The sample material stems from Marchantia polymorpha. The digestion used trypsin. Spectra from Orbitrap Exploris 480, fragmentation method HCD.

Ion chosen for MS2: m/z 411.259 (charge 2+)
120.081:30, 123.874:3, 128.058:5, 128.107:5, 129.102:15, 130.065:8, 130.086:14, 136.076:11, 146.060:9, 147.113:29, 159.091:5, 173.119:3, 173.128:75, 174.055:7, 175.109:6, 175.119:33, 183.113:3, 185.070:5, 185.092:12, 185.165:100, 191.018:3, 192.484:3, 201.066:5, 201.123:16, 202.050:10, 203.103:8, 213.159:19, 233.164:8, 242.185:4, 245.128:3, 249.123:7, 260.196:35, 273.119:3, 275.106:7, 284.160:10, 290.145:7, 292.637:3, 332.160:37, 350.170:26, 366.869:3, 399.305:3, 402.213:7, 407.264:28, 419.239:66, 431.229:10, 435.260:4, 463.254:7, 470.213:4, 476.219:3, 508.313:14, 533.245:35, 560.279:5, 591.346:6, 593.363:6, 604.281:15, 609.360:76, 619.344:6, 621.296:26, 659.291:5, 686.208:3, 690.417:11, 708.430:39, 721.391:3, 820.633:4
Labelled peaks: 120.081 imm. F, 129.102 y1-H2O, 130.086 y1-NH3, 147.113 y1, 173.128 internal VT-CO, 175.109 internal TT-CO, 183.113 internal VT-H2O, 185.092 internal TT-H2O, 185.165 a2, 201.123 internal VT, 203.103 internal TT, 213.159 b2, 242.185 y2-H2O, 249.123 internal TF, 260.196 y2, 332.160 internal TTF-H2O, 350.170 internal TTF, 407.264 y3, 463.254 internal TTFL, 508.313 y4, 591.346 y5-H2O, 609.360 y5, 690.417 y6-H2O, 708.430 y6
ID: IVTTFLK, probability 0.99
Molecular formula: C40H68N8O10
Matched intensity: 63%
Cleavages seen: 6 of 6
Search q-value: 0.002
Residues whose order the peaks leave open: none